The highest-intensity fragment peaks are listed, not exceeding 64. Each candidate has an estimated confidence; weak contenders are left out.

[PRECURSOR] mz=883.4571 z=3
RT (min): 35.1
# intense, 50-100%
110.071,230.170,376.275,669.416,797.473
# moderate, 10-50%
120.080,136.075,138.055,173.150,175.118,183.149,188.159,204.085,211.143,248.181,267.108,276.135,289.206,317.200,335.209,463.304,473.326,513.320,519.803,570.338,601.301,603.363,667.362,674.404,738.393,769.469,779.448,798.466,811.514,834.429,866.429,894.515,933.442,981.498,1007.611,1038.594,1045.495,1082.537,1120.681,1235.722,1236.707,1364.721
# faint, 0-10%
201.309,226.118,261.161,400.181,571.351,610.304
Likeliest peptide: (+229.16)-SPVGVQPILN(+0.98)EHTFC(+57.02)AGM(+15.99)SK(+229.16) at M+1 90%
Intensity explained: 70%
Source protein: Haptoglobin (HP, P00738)
Location: 326-345
Organism: Homo sapiens
Observed mass: 2647.349 Da (M+1 peak)
Residues whose order the peaks leave open: P2-V3, E11-T13, F14-C15, G17-M18
Fragment ions:
376.275	y1+
463.304	y2+
667.362	y4+
738.393	y5+
1045.495	y7+
317.200	b1+
513.320	b3+
570.338	b4+
669.416	b5+
797.473	b6+
894.515	b7+
1007.611	b8+
1120.681	b9+
1235.722	b10+
603.363	y4-CH4SO+
674.404	y5-CH4SO+
834.429	y6-CH4SO+
981.498	y7-CH4SO+
1082.537	y8-CH4SO+
779.448	b6-H2O+
289.206	a1+
769.469	a6+
183.149	int PI-CO
211.143	int PI
226.118	int QP
267.108	int EH
110.071	H immonium
120.080	F immonium
230.170	tag ion

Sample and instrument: Sample source (organism): Homo sapiens. The protein sample was treated with trypsin for digestion. Spectra were acquired by HCD fragmentation; the instrument was Orbitrap Exploris 480.